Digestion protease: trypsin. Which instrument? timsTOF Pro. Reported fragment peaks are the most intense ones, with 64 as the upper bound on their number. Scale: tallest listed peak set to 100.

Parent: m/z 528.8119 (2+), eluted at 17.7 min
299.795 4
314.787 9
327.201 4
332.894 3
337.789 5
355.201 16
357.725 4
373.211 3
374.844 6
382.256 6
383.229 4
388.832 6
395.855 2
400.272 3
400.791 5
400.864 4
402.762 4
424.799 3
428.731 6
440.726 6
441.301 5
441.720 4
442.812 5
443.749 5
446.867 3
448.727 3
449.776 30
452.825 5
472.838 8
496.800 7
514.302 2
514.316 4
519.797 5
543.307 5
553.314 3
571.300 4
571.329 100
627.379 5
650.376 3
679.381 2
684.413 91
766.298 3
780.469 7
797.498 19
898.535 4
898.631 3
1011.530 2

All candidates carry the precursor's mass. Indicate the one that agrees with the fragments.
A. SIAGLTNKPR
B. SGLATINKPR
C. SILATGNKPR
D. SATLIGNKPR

The answer is SATLIGNKPR, option D. b and y ions matched in the spectrum: 3 for A, 3 for B, 4 for C and 9 for D.

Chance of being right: 0.99
Peak identities: 571.33 (y5); 684.41 (y6); 449.78 (y8(2+)); 797.50 (y7); 355.20 (b4-H2O); 780.47 (y7-NH3); 382.26 (y3-H2O); 543.31 (b6); 519.80 (precursor-H2O(2+)); 514.32 (y4); 898.54 (y8); 373.21 (b4); 400.27 (y3)